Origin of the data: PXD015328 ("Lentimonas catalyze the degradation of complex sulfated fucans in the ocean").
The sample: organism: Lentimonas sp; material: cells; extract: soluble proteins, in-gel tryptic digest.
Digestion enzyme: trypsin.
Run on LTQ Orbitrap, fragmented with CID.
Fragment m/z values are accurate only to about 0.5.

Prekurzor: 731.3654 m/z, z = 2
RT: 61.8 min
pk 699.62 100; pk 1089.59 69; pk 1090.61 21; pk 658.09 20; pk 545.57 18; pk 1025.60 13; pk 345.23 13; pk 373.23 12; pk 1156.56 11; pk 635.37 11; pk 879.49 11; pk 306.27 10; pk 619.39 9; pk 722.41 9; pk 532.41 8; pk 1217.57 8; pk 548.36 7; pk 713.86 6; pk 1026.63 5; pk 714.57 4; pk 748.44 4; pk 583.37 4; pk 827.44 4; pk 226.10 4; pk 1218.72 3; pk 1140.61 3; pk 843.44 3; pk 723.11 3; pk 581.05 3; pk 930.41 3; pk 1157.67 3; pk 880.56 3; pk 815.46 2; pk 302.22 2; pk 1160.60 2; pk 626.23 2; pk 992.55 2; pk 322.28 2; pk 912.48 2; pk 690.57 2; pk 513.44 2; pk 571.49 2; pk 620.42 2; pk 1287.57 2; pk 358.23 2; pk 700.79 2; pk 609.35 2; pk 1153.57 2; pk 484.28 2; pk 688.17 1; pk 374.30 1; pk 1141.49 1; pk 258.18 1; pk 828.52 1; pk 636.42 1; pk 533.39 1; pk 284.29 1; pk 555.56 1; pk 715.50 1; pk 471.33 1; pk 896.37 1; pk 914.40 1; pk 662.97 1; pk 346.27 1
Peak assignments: 302.22 [b3] | 322.28 [y2] | 345.23 [a4] | 373.23 [b4] | 374.30 [b4 iso1] | 545.57 [y9++] | 548.36 [y4] | 581.05 [y10++] | 583.37 [b6] | 635.37 [y5] | 636.42 [y5 iso1] | 658.09 [y12++] | 714.57 [b7] | 715.50 [b7 iso1] | 722.41 [parent-H2O++] | 748.44 [y6] | 827.44 [b8] | 828.52 [b8 iso1] | 879.49 [y7] | 880.56 [y7 iso1] | 992.55 [y8] | 1089.59 [y9] | 1090.61 [y9 iso1] | 1140.61 [b11] | 1141.49 [b11 iso1] | 1160.60 [y10] | 1217.57 [y11] | 1218.72 [y11 iso1]
Top hit: FPGAPIMLSPEM[Oxidation]R
Estimated confidence: possible, 60%
Other possibilities: FPGAPIM[Oxidation]LSPEMR (possible, 40%)
The doubt is over which residue is modified.
Neutral mass: 1460.716 Da